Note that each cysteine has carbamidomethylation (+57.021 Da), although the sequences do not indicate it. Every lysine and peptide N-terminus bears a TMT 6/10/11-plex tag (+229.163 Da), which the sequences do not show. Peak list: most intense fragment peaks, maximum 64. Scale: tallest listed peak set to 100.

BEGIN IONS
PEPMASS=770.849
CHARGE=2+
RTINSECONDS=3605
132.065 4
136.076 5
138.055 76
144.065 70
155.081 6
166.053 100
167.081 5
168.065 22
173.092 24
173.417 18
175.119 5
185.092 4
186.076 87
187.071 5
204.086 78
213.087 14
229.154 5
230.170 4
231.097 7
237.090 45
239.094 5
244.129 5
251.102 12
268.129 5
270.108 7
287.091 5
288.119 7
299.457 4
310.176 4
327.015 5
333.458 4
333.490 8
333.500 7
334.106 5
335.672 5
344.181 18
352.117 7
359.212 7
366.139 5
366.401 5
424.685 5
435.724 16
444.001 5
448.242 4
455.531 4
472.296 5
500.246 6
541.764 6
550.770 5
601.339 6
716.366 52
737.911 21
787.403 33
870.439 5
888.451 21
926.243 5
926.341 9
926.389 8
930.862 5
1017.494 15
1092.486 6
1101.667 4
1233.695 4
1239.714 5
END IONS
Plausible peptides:
1. ELEDATETADAM(+15.99) - 99%
Modifications: oxidation on M12
Molecular formula: C59[13C]4H102N13[15N]O28S
Calculated monoisotopic mass: 1539.6813 Da
Explained intensity: 35%
Bonds covered: 10 of 11
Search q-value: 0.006
From protein: Myosin-9 (MYH9, P35579)
Observed mass: 1539.683 Da
Specificity: one end was not made by the enzyme
Stretches of unproven order: T8-A9
Explained peaks: {"166.05": "y1", "237.09": "y2", "352.12": "y3", "359.21": "b1", "472.30": "b2", "601.34": "b3", "716.37": "b4", "787.40": "b5", "888.45": "b6", "1017.49": "b7", "173.09": "y2-CH4SO", "288.12": "y3-CH4SO", "334.11": "y3-H2O", "870.44": "b6-H2O", "230.17": "cleaved tag"}

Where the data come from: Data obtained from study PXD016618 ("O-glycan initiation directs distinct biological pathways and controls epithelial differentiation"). The material is from Homo sapiens. The study asks which biological pathways depend on each of the three main O-glycan initiating enzymes (GalNAc-T1, T2, T3) in keratinocytes. Isogenic HaCaT knockout lines were compared with wild type using transcriptomics, phosphoproteomics and differential O-glycoproteomics. These runs are high pH fractions of one TMT10plex-labelled mix of wild type and knockout clones, enriched for O-glycopeptides by Jacalin lectin. The sample: run type: fraction series; strain: HaCaT; material: keratinocyte cell line; extract: Jacalin lectin enriched desialylated O-glycopeptides; method: TMT10plex, Orbitrap Fusion, HCD/ETD; mixed conditions: wild type, GALNT1 knockout, GALNT2 knockout, GALNT3 knockout (three clones each); fraction: high pH wash. The protease used was trypsin.